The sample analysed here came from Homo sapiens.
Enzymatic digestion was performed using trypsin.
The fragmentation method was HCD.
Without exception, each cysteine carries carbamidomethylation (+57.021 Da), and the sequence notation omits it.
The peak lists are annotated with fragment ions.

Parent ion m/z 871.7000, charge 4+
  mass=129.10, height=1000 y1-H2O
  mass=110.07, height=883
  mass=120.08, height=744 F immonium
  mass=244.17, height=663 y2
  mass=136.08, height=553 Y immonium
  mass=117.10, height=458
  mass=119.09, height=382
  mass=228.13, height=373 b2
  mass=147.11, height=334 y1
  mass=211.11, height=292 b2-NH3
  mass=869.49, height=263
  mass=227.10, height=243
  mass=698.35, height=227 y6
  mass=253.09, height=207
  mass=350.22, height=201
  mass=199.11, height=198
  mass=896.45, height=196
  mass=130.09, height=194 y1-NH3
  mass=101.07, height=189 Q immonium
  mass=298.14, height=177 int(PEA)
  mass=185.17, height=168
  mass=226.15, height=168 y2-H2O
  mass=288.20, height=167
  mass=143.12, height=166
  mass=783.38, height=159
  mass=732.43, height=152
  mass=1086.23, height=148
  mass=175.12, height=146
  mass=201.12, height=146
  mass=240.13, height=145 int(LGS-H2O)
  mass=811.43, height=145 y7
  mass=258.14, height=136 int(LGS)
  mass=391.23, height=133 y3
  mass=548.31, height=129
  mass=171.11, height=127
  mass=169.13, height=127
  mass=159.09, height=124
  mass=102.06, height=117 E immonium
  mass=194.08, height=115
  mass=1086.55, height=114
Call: VQPEAQAKVDVFREDLCTKTENLLGSYFPK selected as M+1 0.60
Observed mass: 3482.771 Da (M+1 peak)